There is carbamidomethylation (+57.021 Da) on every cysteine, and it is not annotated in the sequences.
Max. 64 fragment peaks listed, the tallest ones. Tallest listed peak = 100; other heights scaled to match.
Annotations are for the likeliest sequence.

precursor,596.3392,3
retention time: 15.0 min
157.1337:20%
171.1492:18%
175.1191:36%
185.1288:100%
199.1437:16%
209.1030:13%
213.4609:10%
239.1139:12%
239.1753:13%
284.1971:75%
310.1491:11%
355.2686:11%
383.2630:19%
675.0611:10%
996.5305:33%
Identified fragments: 175.1191 y1 +R; 996.5305 y10; 185.1288 b2 +LA; 284.1971 b3 +V; 383.2630 b4 +V; 157.1337 a2; 355.2686 a4; 171.1492 int VV-CO; 199.1437 int VV; 209.1030 int HA; 239.1139 int TH; 310.1491 int THA
Best candidate: LAVVVTHAPAGAANPSRR [90%]
Formula: C77H131N27O22
Error: -0.2 ppm
Bond coverage: 5 of 17
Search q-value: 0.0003
Observed mass: 1785.996 Da

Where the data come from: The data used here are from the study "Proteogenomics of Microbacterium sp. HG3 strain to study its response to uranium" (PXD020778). The specimen is from Microbacterium sp. Sample details: strain: HG3. Proteins were subjected to digestion with trypsin. MS/MS acquired on Q Exactive HF.